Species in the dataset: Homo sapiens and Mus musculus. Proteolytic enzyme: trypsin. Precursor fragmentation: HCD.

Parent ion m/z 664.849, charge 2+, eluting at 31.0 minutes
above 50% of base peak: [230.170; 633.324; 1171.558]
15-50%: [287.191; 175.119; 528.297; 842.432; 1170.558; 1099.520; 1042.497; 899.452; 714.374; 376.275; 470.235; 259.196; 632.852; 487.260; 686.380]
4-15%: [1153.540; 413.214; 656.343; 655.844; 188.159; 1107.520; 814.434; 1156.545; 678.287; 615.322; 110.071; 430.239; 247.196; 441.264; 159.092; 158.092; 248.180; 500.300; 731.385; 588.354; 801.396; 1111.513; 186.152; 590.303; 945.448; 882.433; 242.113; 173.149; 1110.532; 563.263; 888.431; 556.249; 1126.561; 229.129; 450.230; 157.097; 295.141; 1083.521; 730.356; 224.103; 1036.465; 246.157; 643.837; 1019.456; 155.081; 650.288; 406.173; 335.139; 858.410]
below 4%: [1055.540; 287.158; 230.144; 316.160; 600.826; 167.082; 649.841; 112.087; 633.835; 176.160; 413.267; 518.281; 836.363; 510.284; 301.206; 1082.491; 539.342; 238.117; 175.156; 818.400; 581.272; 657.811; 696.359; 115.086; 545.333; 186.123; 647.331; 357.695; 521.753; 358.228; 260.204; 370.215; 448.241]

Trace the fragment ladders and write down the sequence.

The neutral mass calculated from the precursor m/z 664.849 and charge 2+ is 1327.683 Da.

y ions, from the C-terminus, starting at water plus a proton (19.018):
y1 175.119: +156.101 = R
y2 246.157: +71.038 = A
y4 430.239: +184.082 = tentatively P + S, order unknown
y5 487.260: +57.021 = G
y6 615.322: +128.062 = Q
y7 801.396: +186.074 = W
y8 888.431: +87.035 = S
y9 945.448: +57.017 = G
y10 1042.497: +97.049 = P
The last y ion falls 286.19 short of MH+, which corresponds to G with the terminal +229.16

In the b series, reading runs from the N-terminus and begins at a proton (1.007):
b1 287.191: +286.184 = G with the terminal +229.16
b3 441.264: +154.073 = tentatively G + P, order unknown
b4 528.297: +87.033 = S
b5 714.374: +186.077 = W
b6 842.432: +128.058 = Q
b7 899.452: +57.020 = G
b9 1083.521: +184.069 = tentatively P + S, order unknown
Gap from the last b ion to MH+ - H2O: 227.16 = residues not identified by this step

Combined: [TMT6plex]-GPGSWQG<gap 184.069>AR. These steps give only the mass of each gap.

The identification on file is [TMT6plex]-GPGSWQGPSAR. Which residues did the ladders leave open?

184.069 = PS (calculated 184.085)
Peptide mass: 1327.684 Da (calculated).

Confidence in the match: secure
Marked peaks: {"y1": 175.119, "y2": 246.157, "y4": 430.239, "y5": 487.260, "y6": 615.322, "y7": 801.396, "y8": 888.431, "y9": 945.448, "y10": 1042.497, "y10 2+": 521.753, "b1": 287.191, "b3": 441.264, "b4": 528.297, "b5": 714.374, "b6": 842.432, "b7": 899.452, "b9": 1083.521, "y1-NH3": 158.092, "y2-NH3": 229.129, "y3-NH3": 316.160, "y4-NH3": 413.214, "y5-NH3": 470.235, "b4-H2O": 510.284, "b5-H2O": 696.359, "b7-NH3": 882.433, "a1": 259.196, "a3": 413.267, "a4": 500.300, "a5": 686.380, "a6": 814.434, "a9": 1055.540, "precursor-H2O 2+": 655.844, "internal PGS-H2O": 224.103, "internal PGS": 242.113, "internal PGSWQ": 556.249, "R-NH3 immonium": 112.087, "W immonium": 159.092, "cleaved tag": 230.170, "precursor-H2O 2+ 13C": 656.343}